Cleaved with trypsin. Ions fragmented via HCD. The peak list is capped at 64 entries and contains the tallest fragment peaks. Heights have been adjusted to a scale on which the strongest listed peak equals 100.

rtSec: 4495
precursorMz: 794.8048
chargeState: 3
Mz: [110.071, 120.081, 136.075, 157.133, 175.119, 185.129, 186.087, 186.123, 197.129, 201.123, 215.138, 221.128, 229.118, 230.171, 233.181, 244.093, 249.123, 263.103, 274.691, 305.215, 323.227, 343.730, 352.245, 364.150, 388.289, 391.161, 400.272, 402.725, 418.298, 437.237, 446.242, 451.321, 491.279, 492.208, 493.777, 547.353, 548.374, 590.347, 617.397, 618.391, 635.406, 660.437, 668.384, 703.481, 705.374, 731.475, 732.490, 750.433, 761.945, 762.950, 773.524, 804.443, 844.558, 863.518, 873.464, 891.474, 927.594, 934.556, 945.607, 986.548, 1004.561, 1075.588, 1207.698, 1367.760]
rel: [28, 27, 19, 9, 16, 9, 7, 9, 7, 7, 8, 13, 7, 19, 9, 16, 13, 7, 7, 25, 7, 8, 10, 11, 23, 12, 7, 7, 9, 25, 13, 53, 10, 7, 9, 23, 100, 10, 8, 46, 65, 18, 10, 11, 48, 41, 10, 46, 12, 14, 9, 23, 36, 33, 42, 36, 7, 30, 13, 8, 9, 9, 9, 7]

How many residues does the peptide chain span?
Its length is 17 residues.

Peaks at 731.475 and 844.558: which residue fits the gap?
The two peaks differ by 113.083; this matches leucine or isoleucine (L/I), residue mass 113.084.

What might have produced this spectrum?
AGGK(tmtpro)ILTFDQLALDSPK(tmtpro) 99%

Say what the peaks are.
120.081 imm(F); 157.133 LA-CO internal; 185.129 LA internal; 186.087 b3; 197.129 LT-H2O internal; 201.123 LD-CO internal; 215.138 LT internal; 221.128 TF-CO internal; 229.118 LD internal; 244.093 DQ internal; 249.123 TF internal; 263.103 FD internal; 274.691 y2(2+); 305.215 cleaved tag; 364.150 TFD internal; 391.161 FDQ internal; 451.321 y1; 492.208 TFDQ internal; 547.353 GGK(tmtpro) internal; 548.374 y2; 617.397 y3-H2O; 618.391 b4; 635.406 y3; 660.437 GGK(tmtpro)I internal; 668.384 b10(2+); 703.481 a5; 731.475 b5; 750.433 y4; 844.558 b6; 863.518 y5; 927.594 b7-H2O; 934.556 y6; 945.607 b7; 1207.698 b9

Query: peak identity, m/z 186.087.
Ion b3 is the peak at m/z 186.087: the first 3 residues (AGG), charge 1+.

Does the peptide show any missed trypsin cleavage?
It contains 1, located after K4.

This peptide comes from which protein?
Large ribosomal subunit protein eL18 (RPL18, Q07020), residues 116 to 132.